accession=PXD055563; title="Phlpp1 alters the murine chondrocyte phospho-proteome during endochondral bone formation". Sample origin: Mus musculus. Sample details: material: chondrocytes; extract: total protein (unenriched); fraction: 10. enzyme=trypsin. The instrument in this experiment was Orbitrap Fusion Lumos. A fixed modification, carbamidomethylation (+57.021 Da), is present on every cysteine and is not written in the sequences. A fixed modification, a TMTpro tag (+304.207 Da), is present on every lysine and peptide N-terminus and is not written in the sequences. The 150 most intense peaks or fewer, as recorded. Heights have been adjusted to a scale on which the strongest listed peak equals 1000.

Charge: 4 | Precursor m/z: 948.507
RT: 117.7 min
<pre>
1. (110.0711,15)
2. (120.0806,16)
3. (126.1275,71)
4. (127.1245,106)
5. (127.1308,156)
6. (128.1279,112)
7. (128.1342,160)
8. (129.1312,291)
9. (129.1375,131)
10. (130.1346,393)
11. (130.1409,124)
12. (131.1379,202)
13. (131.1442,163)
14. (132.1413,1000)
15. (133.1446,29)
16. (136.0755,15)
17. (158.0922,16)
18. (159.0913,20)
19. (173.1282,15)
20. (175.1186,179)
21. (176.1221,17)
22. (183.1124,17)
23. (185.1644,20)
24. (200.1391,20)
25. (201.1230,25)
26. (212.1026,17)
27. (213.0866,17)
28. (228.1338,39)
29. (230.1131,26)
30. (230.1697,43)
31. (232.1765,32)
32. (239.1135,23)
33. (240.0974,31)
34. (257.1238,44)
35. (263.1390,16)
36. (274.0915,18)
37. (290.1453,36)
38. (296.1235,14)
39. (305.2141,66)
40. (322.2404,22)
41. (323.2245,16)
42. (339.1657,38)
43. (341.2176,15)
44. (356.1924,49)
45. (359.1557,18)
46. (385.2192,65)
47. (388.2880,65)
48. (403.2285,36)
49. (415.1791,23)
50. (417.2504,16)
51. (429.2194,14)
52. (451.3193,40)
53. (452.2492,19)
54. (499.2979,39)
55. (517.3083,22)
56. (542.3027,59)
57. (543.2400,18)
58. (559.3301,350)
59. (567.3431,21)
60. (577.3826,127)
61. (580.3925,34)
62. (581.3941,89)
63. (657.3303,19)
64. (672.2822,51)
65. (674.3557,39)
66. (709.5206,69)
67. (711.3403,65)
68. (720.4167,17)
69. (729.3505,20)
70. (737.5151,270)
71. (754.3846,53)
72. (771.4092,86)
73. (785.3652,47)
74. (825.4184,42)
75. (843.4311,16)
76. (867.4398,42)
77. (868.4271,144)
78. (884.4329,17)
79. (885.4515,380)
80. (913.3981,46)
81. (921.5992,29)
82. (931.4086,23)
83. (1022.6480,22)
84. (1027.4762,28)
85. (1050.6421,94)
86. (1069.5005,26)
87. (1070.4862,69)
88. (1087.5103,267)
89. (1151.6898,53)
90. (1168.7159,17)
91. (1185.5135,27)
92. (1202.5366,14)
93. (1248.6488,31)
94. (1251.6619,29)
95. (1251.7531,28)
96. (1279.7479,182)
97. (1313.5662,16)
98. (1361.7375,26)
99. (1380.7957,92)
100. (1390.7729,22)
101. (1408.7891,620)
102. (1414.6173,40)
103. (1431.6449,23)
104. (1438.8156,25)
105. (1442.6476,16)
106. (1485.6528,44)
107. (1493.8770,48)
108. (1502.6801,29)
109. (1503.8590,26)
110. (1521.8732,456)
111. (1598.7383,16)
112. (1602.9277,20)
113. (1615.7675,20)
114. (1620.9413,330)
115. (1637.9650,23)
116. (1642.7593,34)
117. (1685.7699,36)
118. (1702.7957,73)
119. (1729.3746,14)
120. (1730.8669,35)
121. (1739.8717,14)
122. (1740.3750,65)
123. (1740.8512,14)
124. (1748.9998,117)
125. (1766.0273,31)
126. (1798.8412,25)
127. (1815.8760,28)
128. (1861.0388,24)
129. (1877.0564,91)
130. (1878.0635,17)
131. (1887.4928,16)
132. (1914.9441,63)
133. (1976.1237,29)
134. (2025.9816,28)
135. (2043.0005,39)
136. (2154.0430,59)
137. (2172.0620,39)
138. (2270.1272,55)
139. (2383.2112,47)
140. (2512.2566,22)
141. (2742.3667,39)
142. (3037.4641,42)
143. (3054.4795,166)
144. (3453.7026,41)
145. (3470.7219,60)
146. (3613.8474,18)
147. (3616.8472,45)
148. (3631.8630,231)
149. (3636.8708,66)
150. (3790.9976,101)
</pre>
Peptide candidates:
1. KPSETQELVQQVLSLATQDSDNPDLRDR	confident
Modifications: only the fixed ones | Chemical formula: C148[13C]14H270N42[15N]4O57 | Explained intensity: 81% | From protein: AP-2 complex subunit beta (Ap2b1, Q9DBG3) | Organism: Mus musculus
Labelled peaks: 126.13 (tag reporter) | 127.12 (tag reporter) | 127.13 (tag reporter) | 128.13 (tag reporter) | 128.13 (tag reporter) | 129.13 (tag reporter) | 129.14 (tag reporter) | 130.13 (tag reporter) | 130.14 (tag reporter) | 131.14 (tag reporter) | 131.14 (tag reporter) | 132.14 (tag reporter) | 133.14 (tag reporter) | 158.09 (y1-NH3) | 173.13 (int. LS-CO) | 175.12 (y1) | 176.12 (y1 M+1) | 183.11 (int. LS-H2O) | 200.14 (int. VQ-CO) | 201.12 (int. LS) | 212.10 (int. NP) | 213.09 (int. PD) | 228.13 (int. VQ) | 230.11 (int. TQ) | 257.12 (int. QQ) | 290.15 (y2) | 305.21 (intact tag) | 341.22 (int. LVQ) | 356.19 (int. VQQ) | 359.16 (int. ETQ) | 385.22 (int. DLR) | 415.18 (int. PSET) | 429.22 (y3-NH3) | 517.31 (b4-NH3++) | 542.30 (y4-NH3) | 543.24 (int. PSETQ) | 559.33 (y4) | 567.34 (b5-H2O++) | 657.33 (y5-NH3) | 672.28 (int. PSETQE) | 674.36 (y5) | 709.52 (a1) | 737.52 (b1) | 754.38 (y6-NH3) | 771.41 (y6) | 867.44 (y7-H2O) | 868.43 (y7-NH3) | 885.45 (y7) | 921.60 (b3) | 1022.65 (a4) | 1050.64 (b4) | 1069.50 (y9-H2O) | 1070.49 (y9-NH3) | 1087.51 (y9) | 1151.69 (b5) | 1185.51 (y10-NH3) | 1202.54 (y10) | 1251.75 (a6) | 1279.75 (b6) | 1313.57 (y11-NH3) | 1380.80 (a7) | 1390.77 (b7-H2O) | 1408.79 (b7) | 1414.62 (y12-NH3) | 1431.64 (y12) | 1485.65 (y13-NH3) | 1493.88 (a8) | 1502.68 (y13) | 1503.86 (b8-H2O) | 1521.87 (b8) | 1598.74 (y14-NH3) | 1602.93 (b9-H2O) | 1615.77 (y14) | 1620.94 (b9) | 1685.77 (y15-NH3) | 1702.80 (y15) | 1749.00 (b10) | 1798.84 (y16-NH3) | 1815.88 (y16) | 1877.06 (b11) | 1878.06 (b11 M+1) | 1914.94 (y17) | 1976.12 (b12) | 2025.98 (y18-NH3) | 2043.00 (y18) | 2154.04 (y19-NH3) | 2270.13 (y20) | 2383.21 (y21) | 2512.26 (y22) | 3037.46 (y27-NH3) | 3054.48 (y27) | 3791.00 (prec)